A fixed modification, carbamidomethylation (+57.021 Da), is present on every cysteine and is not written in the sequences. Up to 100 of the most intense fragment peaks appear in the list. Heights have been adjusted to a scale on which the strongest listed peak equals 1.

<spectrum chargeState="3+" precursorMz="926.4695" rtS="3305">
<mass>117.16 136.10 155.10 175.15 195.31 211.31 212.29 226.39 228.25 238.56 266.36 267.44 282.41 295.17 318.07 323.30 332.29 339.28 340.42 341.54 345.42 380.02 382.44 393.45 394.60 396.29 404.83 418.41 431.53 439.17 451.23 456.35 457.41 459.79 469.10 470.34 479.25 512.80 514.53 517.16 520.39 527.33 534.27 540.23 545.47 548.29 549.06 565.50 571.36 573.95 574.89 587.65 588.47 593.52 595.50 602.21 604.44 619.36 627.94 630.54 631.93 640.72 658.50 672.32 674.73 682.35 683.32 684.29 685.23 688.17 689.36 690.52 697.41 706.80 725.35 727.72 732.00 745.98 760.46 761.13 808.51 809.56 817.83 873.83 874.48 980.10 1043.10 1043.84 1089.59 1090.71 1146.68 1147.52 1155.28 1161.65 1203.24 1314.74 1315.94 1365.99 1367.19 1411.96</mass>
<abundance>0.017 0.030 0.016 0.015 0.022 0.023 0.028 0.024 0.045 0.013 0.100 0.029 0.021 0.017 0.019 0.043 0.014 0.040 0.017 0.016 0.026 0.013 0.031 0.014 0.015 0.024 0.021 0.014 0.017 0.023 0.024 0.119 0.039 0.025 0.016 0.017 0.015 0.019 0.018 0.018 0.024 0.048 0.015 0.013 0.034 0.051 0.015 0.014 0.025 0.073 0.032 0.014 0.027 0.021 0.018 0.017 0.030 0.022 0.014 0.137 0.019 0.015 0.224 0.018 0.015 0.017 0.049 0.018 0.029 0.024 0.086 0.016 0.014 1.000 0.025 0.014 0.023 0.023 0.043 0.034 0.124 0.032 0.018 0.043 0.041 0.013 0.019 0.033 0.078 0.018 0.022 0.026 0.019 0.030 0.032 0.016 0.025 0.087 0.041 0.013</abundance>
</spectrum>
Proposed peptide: YSEATEHPGAPPQPPAPLQ[+0.9840]PALAPPSR
Probability: 50%
Not ruled out: YSEATEHPGAPPQPPAPLQPALAPPSR selected as M+1 45%
Either deamidation, or the instrument picked a heavier isotope.
Source protein: Microtubule-associated protein 6 (Map6, Q7TSJ2); Species: Mus musculus; Measured neutral mass: 2776.387 Da
Ion assignments for the leading candidate:
- y8^2, 404.83
- b4, 451.23
- y4, 456.35
- y4+i, 457.41
- y5, 527.33
- b12^2, 619.36
- y13^2, 658.50
- b13^2, 683.32
- y14^2, 706.80
- b14^2, 732.00
- y8, 808.51
- y8+i, 809.56
- b23^2, 1161.65
- y13, 1315.94

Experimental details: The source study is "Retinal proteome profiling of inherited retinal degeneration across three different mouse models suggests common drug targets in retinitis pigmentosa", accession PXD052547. Species sampled: Mus musculus. Sample conditions: material: retina; genotype: RhoP23H/WT heterozygous; health: retinitis pigmentosa model (autosomal dominant). Proteins were proteolysed with trypsin. Acquired on Orbitrap Fusion Lumos with HCD. The fragment scans are low resolution (about ±0.5 m/z).